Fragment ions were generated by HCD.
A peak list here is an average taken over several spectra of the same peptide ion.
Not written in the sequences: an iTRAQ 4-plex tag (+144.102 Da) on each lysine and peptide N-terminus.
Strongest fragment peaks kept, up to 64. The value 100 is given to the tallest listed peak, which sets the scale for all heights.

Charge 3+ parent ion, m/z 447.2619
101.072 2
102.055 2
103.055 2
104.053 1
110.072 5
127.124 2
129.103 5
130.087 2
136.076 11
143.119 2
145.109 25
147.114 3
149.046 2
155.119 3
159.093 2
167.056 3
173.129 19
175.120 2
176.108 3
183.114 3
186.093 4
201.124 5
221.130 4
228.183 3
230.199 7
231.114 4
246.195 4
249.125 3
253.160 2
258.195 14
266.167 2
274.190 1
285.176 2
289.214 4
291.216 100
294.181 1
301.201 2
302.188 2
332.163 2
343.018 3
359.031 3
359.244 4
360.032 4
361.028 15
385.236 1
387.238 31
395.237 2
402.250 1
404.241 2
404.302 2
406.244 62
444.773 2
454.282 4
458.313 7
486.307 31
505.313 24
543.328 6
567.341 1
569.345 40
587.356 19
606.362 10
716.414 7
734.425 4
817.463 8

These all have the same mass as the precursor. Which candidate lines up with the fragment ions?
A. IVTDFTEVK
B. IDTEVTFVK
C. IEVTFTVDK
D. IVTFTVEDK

It is C, IEVTFTVDK.

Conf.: high, 99%
Fragment annotation: 291.216: y1; 406.244: y2; 569.345: b4-H2O; 387.238: b2; 486.307: b3; 145.109: intact tag; 505.313: y3; 173.129: internal VT-CO; 587.356: b4; 258.195: b1; 606.362: y4; 817.463: b6-H2O; 230.199: a1; 458.313: a3; 716.414: b5-H2O; 201.124: internal VT; 359.244: a2; 221.130: internal TF-CO; 734.425: b5; 231.114: internal TF-H2O; 183.114: internal VT-H2O; 249.125: internal TF; 102.055: immonium E; 253.160: y3++; 274.190: y1-NH3